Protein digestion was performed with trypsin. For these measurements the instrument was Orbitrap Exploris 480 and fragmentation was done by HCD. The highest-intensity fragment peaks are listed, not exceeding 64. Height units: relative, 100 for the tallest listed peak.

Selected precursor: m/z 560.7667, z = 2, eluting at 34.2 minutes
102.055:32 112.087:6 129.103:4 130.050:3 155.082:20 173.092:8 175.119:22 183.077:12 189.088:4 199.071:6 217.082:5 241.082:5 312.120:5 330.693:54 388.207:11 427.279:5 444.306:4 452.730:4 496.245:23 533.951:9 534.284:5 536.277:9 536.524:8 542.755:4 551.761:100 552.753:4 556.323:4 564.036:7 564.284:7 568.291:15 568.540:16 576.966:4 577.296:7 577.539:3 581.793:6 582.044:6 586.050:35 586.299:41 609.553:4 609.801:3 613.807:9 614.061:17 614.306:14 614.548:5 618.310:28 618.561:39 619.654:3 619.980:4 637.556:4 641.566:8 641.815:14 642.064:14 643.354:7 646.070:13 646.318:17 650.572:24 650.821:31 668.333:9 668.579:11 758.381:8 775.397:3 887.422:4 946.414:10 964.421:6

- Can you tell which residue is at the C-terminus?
  R (arginine).

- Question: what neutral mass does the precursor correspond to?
  With 1.00728 as the proton mass, (m/z − 1.00728) × 2 = 1119.519 Da.

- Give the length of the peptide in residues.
  A total of 9 residues.

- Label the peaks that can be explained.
  102.055 [a1]; 112.087 [immonium R-17]; 175.119 [y1]; 189.088 [a2]; 199.071 [b2-18]; 217.082 [b2]; 330.693 [y5^2]; 388.207 [y6^2]; 427.279 [y3-17]; 444.306 [y3]; 452.730 [y7^2]; 496.245 [y8^2]; 551.761 [p-18^2]; 556.323 [y4-17]; 643.354 [y5-17]; 758.381 [y6-17]; 887.422 [y7-17]; 946.414 [b8]

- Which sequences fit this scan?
  1) ESEDSELRR: 0.99

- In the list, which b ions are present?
  b2 and b8.